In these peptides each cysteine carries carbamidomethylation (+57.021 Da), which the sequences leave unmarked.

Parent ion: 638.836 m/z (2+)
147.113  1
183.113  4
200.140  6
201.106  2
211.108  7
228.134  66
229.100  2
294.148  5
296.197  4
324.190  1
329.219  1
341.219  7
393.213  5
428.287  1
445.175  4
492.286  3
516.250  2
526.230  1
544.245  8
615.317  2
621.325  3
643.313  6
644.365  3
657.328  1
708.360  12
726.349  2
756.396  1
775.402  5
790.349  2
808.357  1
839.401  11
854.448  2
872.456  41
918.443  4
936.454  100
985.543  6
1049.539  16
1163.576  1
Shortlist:
1. LNLPMSEVVM[Oxidation]K (confident, 99%)
Modifications: oxidation on M10
Elemental formula: C55H97N13O17S2
Bonds covered: 10 of 10
Organism: Trichoplusia ni
Measured neutral mass: 1275.657 Da
Order not shown by the fragments: none
Ion assignments:
147.113 y1
200.140 a2
201.106 PM-CO internal
211.108 b2-NH3
228.134 b2
229.100 PM internal
294.148 y2
324.190 b3-NH3
329.219 y3-CH4SO
341.219 b3
393.213 y3
428.287 y4-CH4SO
445.175 PMSE internal
492.286 y4
544.245 PMSEV internal
621.325 y5
643.313 PMSEVV internal
644.365 y6-CH4SO
708.360 y6
775.402 y7-CH4SO
839.401 y7
872.456 y8-CH4SO
918.443 y8-H2O
936.454 y8
985.543 y9-CH4SO
1049.539 y9
1163.576 y10

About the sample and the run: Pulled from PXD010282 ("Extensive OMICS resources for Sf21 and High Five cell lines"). Organisms in this study: Spodoptera frugiperda and Trichoplusia ni. Experimental condition: strain: High Five; material: cells; extract: tryptic peptides, high pH reversed-phase prefractionated; method: MaxQuant Andromeda peak list, HCD FTMS. The digesting enzyme was trypsin. The software merged each recognised isotope cluster into one peak at charge 1.